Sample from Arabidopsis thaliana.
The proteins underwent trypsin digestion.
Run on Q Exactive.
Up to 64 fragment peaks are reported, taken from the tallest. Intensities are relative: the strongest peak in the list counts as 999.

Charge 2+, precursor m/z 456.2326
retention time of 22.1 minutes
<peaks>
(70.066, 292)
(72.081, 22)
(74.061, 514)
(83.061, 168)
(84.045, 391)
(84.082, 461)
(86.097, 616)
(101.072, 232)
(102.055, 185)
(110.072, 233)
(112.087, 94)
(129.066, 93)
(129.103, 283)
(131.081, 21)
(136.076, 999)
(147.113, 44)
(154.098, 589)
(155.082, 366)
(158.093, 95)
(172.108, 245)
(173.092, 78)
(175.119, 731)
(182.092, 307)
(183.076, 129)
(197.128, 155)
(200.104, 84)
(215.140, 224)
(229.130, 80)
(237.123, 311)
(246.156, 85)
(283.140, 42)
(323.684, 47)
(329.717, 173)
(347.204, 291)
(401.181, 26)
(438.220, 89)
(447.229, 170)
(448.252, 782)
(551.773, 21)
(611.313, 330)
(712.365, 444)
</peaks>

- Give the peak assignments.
  * 136.076 = imm. Y
* 448.252 = y4
* 175.119 = y1
* 74.061 = imm. T
* 712.365 = y6
* 84.045 = imm. Q-NH3
* 155.082 = int. AT-H2O
* 611.313 = y5
* 182.092 = b2-H2O
* 347.204 = y3
* 172.108 = a2
* 101.072 = a1
* 447.229 = p-H2O++
* 183.076 = b2-NH3
* 158.093 = y1-NH3
* 112.087 = imm. R-NH3
* 246.156 = y2
* 200.104 = b2
* 229.130 = y2-NH3
* 173.092 = int. AT
* 283.140 = b3-H2O

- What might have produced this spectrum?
  QATYTTAR
Confidence: very high, 99%

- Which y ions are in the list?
  y1, y2, y3, y4, y5 and y6.

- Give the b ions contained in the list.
  b2.

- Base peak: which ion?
  m/z 136.076 is imm. Y: the immonium ion of tyrosine.

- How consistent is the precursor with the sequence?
  Expected m/z 456.2327; deviation -0.2 ppm.